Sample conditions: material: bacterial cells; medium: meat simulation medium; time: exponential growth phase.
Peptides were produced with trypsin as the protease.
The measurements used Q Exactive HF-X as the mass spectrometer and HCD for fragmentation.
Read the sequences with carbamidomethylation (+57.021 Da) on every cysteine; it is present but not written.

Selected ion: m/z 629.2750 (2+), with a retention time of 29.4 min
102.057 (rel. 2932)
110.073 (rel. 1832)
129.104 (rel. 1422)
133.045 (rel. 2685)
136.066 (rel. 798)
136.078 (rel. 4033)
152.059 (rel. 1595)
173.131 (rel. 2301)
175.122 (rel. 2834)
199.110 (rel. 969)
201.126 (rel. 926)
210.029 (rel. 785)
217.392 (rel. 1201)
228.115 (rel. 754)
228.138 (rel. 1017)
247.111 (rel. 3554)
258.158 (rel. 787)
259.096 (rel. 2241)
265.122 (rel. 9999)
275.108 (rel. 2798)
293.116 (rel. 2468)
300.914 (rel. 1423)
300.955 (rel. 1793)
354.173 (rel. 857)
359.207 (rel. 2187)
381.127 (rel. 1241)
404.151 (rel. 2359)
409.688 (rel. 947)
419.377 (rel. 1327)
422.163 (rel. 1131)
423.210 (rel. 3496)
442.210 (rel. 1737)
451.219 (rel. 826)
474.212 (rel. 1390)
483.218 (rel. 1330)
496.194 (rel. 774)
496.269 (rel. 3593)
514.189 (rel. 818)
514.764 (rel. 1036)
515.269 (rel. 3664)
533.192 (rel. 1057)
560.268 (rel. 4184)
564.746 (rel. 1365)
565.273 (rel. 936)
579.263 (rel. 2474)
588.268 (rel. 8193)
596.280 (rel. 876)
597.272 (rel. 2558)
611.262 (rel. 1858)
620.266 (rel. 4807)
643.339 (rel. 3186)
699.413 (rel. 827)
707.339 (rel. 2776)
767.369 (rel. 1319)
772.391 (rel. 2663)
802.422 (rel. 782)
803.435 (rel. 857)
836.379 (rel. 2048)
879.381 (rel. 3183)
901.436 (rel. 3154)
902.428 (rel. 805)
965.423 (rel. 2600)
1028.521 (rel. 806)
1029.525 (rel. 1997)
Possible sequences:
- EYEEFHTM(ox)R, firm, 99%
Modifications: oxidation on M8; Monoisotopic mass: 1256.5132 Da; Mass error: +17.7 ppm; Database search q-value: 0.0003; Measured neutral mass: 1256.535 Da
Fragment annotation: 265.122 = a2 | 620.266 = prec-H2O++ | 560.268 = y4 | 136.078 = imm Y | 496.269 = y4-CH4SO | 423.210 = y3 | 643.339 = y5-CH4SO | 102.057 = a1 | 175.122 = y1 | 275.108 = b2-H2O | 707.339 = y5 | 965.423 = y7 | 597.272 = prec-CH4SO++ | 293.116 = b2 | 404.151 = b3-H2O | 259.096 = int. EE | 359.207 = y3-CH4SO | 836.379 = y6 | 110.073 = imm H | 474.212 = y7-H2O++ | 564.746 = y8++ | 483.218 = y7++ | 422.163 = b3 | 533.192 = b4-H2O | 409.688 = y6-H2O++ | 354.173 = y5++ | 451.219 = y7-CH4SO++ | 258.158 = y2-CH4SO